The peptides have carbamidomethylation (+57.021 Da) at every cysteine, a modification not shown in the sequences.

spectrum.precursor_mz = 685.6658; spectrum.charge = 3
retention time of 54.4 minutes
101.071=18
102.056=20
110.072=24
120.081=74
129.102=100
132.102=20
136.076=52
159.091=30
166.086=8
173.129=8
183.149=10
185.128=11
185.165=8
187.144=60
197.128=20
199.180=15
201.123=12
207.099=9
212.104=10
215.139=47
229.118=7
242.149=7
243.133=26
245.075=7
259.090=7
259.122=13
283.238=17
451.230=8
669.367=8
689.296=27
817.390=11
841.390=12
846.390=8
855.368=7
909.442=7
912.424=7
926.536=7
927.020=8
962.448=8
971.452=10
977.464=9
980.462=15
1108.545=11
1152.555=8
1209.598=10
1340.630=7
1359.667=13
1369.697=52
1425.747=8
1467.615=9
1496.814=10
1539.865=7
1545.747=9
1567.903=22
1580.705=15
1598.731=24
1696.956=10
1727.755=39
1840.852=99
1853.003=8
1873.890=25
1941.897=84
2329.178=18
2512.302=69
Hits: {"ITLEEEMTKYKPESDEL": 0.99}
Calculated mass: 2053.9766 Da; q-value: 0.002; Taxon: Mus musculus; Measured neutral mass: 2053.976 Da
Fragment assignments: 1840.85 is y_15 | 1941.90 is y_16 | 187.14 is a_2 | 136.08 is Imm-Y | 215.14 is b_2 | 1727.76 is y_14 | 689.30 is y_6 | 243.13 is y_2-H2O | 1598.73 is y_13 | 132.10 is y_1 | 197.13 is b_2-H2O | 102.06 is Imm-E | 980.46 is y_8 | 1580.71 is y_13-H2O | 817.39 is y_7 | 1108.55 is y_9 | 1209.60 is y_10 | 971.45 is y_16^2 | 962.45 is b_16^2 | 846.39 is b_7 | 1340.63 is y_11 | 259.09 is internal-EE | 855.37 is y_14-H2O^2 | 245.08 is internal-DE | 912.42 is y_15-NH3^2

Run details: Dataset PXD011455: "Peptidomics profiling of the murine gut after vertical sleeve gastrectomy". Species sampled: Mus musculus. Sample conditions: extract: 80% acetonitrile supernatant, HLB solid phase extraction, reduced and alkylated peptides. The peptides were not produced by a protease digestion step. Instrument = Q Exactive.